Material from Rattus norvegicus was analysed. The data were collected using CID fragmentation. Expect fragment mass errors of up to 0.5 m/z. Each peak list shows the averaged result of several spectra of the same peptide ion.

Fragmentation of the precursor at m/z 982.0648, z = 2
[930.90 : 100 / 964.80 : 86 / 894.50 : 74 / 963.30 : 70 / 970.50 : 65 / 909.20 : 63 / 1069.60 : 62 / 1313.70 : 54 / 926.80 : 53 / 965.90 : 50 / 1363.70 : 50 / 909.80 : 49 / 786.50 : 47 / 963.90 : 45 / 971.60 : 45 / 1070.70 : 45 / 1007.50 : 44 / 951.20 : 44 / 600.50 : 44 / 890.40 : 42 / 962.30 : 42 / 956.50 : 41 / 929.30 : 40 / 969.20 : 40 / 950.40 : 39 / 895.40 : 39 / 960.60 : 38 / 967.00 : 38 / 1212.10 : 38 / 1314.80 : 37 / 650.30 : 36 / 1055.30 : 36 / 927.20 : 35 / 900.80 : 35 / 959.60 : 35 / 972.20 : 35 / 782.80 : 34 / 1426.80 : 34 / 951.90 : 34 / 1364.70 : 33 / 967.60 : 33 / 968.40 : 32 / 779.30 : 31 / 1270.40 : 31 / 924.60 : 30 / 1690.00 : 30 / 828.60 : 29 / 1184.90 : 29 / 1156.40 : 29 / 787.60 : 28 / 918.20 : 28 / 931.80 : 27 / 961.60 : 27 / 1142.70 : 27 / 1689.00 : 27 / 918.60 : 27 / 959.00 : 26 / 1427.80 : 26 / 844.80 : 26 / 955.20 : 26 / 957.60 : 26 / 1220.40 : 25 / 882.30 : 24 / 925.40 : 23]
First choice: ALNTHIEDLKLDVLLQK
Reliability: high
Mods: none | Share of listed intensity explained: 31% | Cleavages seen: 8 of 16 | Protein: Regulator of microtubule dynamics protein 2 (Rmdn2, Q498D5) | Location: 171-187 | Organism: Rattus norvegicus | Order not fixed by the main ion series: A1-H5, L11-D12, V13-L15, Q16-K17
Ion assignments: b8 (894.50), y9 (1069.60), y11 (1313.70), b12 (1363.70), y9 M+1 (1070.70), b9 (1007.50), y5 (600.50), y8 (956.50), b8 M+1 (895.40), y11 M+1 (1314.80), b6 (650.30), y12 (1426.80), b12 M+1 (1364.70), b7 (779.30), b15 M+1 (1690.00), y7 (828.60), y10 (1184.90), b15 (1689.00), y12 M+1 (1427.80), y8 M+1 (957.60)